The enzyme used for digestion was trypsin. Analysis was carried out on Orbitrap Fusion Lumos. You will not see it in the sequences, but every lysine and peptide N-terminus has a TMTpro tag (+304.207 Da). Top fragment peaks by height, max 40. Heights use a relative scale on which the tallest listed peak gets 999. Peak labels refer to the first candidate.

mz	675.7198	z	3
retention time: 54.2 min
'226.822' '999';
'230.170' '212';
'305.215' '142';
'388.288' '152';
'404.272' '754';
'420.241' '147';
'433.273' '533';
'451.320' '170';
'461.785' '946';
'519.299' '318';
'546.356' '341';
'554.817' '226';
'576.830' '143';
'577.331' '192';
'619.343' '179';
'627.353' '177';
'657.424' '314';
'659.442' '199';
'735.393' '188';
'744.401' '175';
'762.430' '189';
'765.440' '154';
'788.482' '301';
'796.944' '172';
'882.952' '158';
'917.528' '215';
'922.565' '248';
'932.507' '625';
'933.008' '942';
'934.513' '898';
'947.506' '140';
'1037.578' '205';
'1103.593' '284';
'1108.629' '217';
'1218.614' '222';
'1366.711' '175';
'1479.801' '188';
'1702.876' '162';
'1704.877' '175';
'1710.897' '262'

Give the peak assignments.
305.215 whole tag; 404.272 y4(2+); 433.273 b1; 461.785 y5(2+); 519.299 y6(2+); 546.356 b2; 554.817 y7(2+); 619.343 y8(2+); 659.442 b3; 788.482 b4; 796.944 y11(2+); 917.528 b5; 922.565 y5; 1103.593 b7; 1108.629 y7; 1218.614 b8; 1366.711 y9; 1479.801 y10

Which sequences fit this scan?
QILEEAN[+0.9840]DVTKR
Confidence in the match: 99%

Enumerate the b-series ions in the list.
b1, b2, b3, b4, b5, b7 and b8.